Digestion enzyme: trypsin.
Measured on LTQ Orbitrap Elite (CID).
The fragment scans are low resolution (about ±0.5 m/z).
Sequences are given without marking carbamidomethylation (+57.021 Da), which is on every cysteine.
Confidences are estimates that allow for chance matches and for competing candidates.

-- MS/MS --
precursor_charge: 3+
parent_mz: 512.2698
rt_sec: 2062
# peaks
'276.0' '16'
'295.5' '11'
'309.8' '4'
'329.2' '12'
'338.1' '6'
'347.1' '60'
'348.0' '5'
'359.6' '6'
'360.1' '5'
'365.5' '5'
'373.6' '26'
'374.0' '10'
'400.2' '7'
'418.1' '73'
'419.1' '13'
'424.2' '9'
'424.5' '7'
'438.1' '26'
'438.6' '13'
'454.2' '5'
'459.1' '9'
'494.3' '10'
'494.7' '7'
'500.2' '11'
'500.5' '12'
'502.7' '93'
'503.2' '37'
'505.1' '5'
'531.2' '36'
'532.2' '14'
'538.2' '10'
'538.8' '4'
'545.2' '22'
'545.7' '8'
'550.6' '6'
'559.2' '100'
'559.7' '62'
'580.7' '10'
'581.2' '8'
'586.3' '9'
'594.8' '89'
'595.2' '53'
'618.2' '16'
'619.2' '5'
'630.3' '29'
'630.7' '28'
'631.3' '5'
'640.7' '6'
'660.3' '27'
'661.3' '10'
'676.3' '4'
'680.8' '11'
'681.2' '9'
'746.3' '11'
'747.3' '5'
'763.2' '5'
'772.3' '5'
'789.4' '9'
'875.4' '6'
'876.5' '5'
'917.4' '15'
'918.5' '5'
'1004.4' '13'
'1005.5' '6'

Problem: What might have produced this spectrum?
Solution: VHGNPLGAEEIAATR
P(correct): 0.99
Other contenders: none

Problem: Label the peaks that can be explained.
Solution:
y3 347.1
y4 418.1
y5 531.2
y6 660.3
y7 789.4
y9 917.4
y9 2+ 459.1
b5 505.1
b6 618.2
b6 2+ 309.8
b7 2+ 338.1
b8 746.3
b8 2+ 373.6
b9 875.4
b9 2+ 438.1
b10 1004.4
b10 2+ 502.7
b11 2+ 559.2
b12 2+ 594.8
b13 2+ 630.3
b14 2+ 680.8
y4-H2O 400.2
y7-NH3 772.3
y13-H2O 2+ 640.7
y2 or b3-H2O 276.0
y4 isotope 419.1
y5 isotope 532.2
b6 isotope 619.2
y6 isotope 661.3
b8 isotope 747.3
y9 isotope 918.5
b10 isotope 1005.5

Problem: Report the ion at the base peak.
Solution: m/z 559.2 = b11 2+; the first 11 residues (VHGNPLGAEEI), charge 2+.